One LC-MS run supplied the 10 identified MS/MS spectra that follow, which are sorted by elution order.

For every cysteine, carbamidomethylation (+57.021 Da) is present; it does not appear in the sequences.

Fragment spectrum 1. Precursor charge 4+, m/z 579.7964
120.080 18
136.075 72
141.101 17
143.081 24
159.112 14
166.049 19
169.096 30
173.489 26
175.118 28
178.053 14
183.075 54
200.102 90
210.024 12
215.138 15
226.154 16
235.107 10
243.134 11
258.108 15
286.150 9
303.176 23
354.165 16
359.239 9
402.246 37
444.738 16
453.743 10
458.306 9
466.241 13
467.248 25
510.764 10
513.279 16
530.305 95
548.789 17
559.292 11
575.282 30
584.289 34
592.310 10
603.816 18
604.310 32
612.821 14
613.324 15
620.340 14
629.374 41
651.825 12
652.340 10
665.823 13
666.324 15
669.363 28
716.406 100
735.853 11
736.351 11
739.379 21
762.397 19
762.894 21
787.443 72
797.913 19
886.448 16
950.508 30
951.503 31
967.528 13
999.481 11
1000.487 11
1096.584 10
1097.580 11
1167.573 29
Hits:
* AQPAPKPEPSFSEYASVQVQR (0.90)
Ions assigned:
- F immonium, 120.080
- Y immonium, 136.075
- PA-28 internal, 141.101
- PA internal, 169.096
- y(1), 175.118
- b(2)-17, 183.075
- b(2), 200.102
- PK internal, 226.154
- SF internal, 235.107
- y(2)-17, 286.150
- y(2), 303.176
- y(3), 402.246
- y(8)-17^2+, 467.248
- y(4)-17, 513.279
- y(4), 530.305
- PAPKPE internal, 620.340
- y(5), 629.374
- y(6), 716.406
- y(7), 787.443
- y(8), 950.508
- y(8) isotope, 951.503

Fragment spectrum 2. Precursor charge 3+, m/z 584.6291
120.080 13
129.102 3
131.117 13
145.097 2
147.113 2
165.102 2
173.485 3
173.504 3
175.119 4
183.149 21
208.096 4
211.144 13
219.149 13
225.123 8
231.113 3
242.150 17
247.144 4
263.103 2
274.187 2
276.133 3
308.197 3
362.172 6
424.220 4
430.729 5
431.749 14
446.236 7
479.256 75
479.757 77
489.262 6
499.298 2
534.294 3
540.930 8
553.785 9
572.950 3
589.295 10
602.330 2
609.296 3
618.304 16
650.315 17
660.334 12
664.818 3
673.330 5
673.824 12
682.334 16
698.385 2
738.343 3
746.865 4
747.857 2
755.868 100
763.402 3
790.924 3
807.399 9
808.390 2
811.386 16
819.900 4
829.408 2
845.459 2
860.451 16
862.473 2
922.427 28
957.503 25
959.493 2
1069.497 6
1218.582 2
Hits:
* LQFQEEDFIRPSSR (0.99)
Ions assigned:
- F immonium, 120.080
- y(1), 175.119
- b(2)-17, 225.123
- b(2), 242.150
- y(7)^2+, 431.749
- y(4), 446.236
- y(8)^2+, 489.262
- y(9)^2+, 553.785
- y(10)-18^2+, 609.296
- y(10)^2+, 618.304
- y(11)-18^2+, 673.330
- y(11)-17^2+, 673.824
- y(11)^2+, 682.334
- y(12)-18^2+, 746.865
- y(12)^2+, 755.868
- y(13)-17^2+, 811.386
- y(13)^2+, 819.900
- y(7)-17, 845.459
- y(10)-17, 1218.582

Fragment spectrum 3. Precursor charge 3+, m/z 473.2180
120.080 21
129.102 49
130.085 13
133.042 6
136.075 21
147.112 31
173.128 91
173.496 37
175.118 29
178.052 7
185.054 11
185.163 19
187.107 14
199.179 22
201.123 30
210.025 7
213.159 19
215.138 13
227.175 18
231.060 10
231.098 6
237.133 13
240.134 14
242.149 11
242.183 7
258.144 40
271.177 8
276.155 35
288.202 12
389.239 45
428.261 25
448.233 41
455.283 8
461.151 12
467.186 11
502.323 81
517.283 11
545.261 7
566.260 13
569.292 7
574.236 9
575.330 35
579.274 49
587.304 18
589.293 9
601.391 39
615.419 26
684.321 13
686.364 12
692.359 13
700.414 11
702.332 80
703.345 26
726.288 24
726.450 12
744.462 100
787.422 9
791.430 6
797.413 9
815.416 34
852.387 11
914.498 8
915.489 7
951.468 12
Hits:
* DDVHVCIMCLR (0.99)
Ions assigned:
- C(cam) immonium, 133.042
- y(1), 175.118
- b(2), 231.060
- y(2)-17, 271.177
- y(2), 288.202
- y(3), 448.233
- b(4), 467.186
- b(5), 566.260
- y(4), 579.274
- y(5), 692.359
- b(6), 726.288
- y(6), 852.387
- y(7), 951.468

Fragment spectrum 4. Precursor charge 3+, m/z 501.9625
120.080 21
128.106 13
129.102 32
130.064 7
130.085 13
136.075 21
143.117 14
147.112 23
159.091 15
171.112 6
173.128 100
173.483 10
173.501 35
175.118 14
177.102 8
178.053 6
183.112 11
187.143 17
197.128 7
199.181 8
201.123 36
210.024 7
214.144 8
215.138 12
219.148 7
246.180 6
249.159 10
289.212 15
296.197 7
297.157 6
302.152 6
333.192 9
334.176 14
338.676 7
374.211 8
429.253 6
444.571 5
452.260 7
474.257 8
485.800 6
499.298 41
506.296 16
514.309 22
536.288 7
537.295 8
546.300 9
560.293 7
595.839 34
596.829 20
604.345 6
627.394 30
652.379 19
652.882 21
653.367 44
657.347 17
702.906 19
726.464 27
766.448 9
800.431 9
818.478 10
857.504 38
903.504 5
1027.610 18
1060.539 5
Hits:
* VTLYGLMVKPVQR (0.99)
Ions assigned:
- Y immonium, 136.075
- GL-28 internal, 143.117
- GL internal, 171.112
- a(2), 173.128
- y(1), 175.118
- b(2)-18, 183.112
- TL-28 internal, 187.143
- PV internal, 197.128
- b(2), 201.123
- TL internal, 215.138
- b(3)-18, 296.197
- GLM internal, 302.152
- LYG internal, 334.176
- y(7)^2+, 429.253
- y(8)^2+, 485.800
- y(4), 499.298
- y(9)^2+, 514.309
- y(10)^2+, 595.839
- y(5), 627.394
- y(11)^2+, 652.379
- y(11)^2+ isotope, 652.882
- y(12)^2+, 702.906
- y(6), 726.464
- y(7), 857.504
- y(9), 1027.610

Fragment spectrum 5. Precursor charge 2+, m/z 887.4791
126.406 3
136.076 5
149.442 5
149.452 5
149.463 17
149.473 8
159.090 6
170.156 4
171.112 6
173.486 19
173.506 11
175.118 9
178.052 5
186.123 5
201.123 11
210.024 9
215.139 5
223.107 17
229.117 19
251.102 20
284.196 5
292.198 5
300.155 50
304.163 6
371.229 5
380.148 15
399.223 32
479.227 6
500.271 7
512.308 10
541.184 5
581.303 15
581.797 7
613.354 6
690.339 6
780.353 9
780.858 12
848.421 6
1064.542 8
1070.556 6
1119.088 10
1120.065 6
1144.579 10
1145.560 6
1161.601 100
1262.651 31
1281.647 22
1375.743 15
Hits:
* DIAVLTPYNAQAAAISR (0.90)
Ions assigned:
- Y immonium, 136.076
- AV internal, 171.112
- y(1), 175.118
- a(2), 201.123
- LT internal, 215.139
- b(2), 229.117
- IAV internal, 284.196
- b(3), 300.155
- a(4), 371.229
- b(4), 399.223
- b(5), 512.308
- y(11)^2+, 581.303
- b(6), 613.354
- y(10), 1064.542
- y(11)-17, 1144.579
- y(11), 1161.601
- y(12), 1262.651
- y(13), 1375.743

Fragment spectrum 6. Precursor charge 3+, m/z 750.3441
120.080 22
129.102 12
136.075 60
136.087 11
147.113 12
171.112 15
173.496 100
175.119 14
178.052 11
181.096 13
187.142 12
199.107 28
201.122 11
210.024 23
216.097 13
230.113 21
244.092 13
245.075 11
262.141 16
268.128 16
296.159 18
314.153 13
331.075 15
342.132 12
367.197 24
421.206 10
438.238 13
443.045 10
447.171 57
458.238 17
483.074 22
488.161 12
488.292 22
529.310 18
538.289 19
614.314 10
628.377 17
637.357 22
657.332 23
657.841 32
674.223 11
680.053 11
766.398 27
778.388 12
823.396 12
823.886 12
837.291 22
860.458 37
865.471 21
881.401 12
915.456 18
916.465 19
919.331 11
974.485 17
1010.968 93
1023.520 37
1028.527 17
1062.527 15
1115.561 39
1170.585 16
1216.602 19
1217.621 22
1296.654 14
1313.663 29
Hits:
* NEDEEGYVPTSYVEVYLDK (0.99)
Ions assigned:
- y(1)-18, 129.102
- Y immonium, 136.075
- y(1), 147.113
- a(2), 216.097
- b(2), 244.092
- y(2), 262.141
- b(4), 488.161
- y(4), 538.289
- y(5), 637.357
- y(11)^2+, 657.332
- b(6), 674.223
- y(6), 766.398
- b(7), 837.291
- y(7), 865.471
- b(8)-17, 919.331
- y(8), 1028.527
- y(9), 1115.561
- y(10), 1216.602
- y(11)-17, 1296.654
- y(11), 1313.663

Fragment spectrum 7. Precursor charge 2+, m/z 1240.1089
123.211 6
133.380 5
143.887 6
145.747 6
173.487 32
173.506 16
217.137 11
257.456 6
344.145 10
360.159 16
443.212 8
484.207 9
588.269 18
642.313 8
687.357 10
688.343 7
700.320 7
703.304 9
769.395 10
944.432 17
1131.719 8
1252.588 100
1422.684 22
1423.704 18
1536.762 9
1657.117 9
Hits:
* LMDLDVEQLGIPEQEYSCVIK (0.90)
Ions assigned:
- a(2), 217.137
- DLD internal, 344.145
- b(3), 360.159
- DLDV internal, 443.212
- PEQE internal, 484.207
- b(5), 588.269
- y(6), 769.395
- b(8), 944.432
- y(10), 1252.588
- y(12), 1422.684

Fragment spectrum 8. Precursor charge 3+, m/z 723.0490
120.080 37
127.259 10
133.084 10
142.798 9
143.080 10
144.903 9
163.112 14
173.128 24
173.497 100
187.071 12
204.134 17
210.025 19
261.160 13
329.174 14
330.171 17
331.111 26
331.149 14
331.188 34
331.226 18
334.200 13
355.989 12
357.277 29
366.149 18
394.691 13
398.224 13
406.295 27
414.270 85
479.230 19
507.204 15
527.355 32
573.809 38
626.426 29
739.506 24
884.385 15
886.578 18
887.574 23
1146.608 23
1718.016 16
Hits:
* FM(+15.99)ALICEASGGGAFLVLPLGK (0.90)
Ions assigned:
- F immonium, 120.080
- y(2), 204.134
- b(3), 366.149
- y(4), 414.270
- b(4), 479.230
- y(5), 527.355
- y(6), 626.426
- y(7), 739.506
- y(8), 886.578

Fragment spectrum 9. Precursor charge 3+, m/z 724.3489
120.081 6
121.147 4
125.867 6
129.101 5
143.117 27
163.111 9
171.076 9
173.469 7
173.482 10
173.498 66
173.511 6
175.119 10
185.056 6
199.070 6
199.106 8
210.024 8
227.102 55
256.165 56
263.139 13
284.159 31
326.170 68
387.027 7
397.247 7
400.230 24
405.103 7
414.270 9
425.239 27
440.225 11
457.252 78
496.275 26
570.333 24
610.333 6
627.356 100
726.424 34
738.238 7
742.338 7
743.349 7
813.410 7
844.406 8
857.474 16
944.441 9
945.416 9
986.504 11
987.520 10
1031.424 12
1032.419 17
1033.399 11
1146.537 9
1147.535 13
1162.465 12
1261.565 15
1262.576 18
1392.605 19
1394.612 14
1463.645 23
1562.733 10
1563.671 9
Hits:
* (+42.01)-AGIPEVVAMDCEMVGLGPQR (0.99)
Ions assigned:
- b(2), 171.076
- y(1), 175.119
- PE-28 internal, 199.106
- PE internal, 227.102
- a(3), 256.165
- b(3), 284.159
- PEV internal, 326.170
- y(3), 400.230
- PEVV internal, 425.239
- y(4)-17, 440.225
- y(4), 457.252
- PEVVA internal, 496.275
- y(5), 570.333
- y(6)-17, 610.333
- y(6), 627.356
- y(7), 726.424
- y(17)^2+, 944.441
- y(9), 986.504
- y(10), 1146.537
- y(11), 1261.565
- y(11) isotope, 1262.576
- y(12), 1392.605
- y(13), 1463.645

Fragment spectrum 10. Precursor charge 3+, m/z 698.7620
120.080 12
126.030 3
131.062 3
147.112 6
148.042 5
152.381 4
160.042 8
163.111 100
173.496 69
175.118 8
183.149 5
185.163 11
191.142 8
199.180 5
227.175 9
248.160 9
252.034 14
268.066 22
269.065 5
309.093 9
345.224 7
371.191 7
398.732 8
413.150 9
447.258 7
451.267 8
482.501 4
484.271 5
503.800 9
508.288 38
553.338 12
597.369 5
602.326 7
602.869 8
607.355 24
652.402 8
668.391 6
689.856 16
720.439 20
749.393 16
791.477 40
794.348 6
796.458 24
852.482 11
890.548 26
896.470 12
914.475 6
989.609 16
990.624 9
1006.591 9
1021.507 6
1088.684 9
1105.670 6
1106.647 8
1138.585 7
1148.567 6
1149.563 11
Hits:
* ILEQIAQPLVVVAIVGLYR (0.99)
Ions assigned:
- y(1), 175.118
- a(2), 199.180
- b(2), 227.175
- LEQ internal, 371.191
- y(3), 451.267
- b(4), 484.271
- y(4), 508.288
- b(5), 597.369
- y(5), 607.355
- b(6), 668.391
- y(6), 720.439
- y(7), 791.477
- b(7), 796.458
- y(8), 890.548
- y(9), 989.609
- b(9), 1006.591
- y(10), 1088.684
- b(10), 1105.670

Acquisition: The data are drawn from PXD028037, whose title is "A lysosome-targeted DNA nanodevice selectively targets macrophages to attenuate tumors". Source species: Mus musculus. Proteolytic enzyme: trypsin. MS instrument: Orbitrap Fusion Lumos | fragmentation: HCD.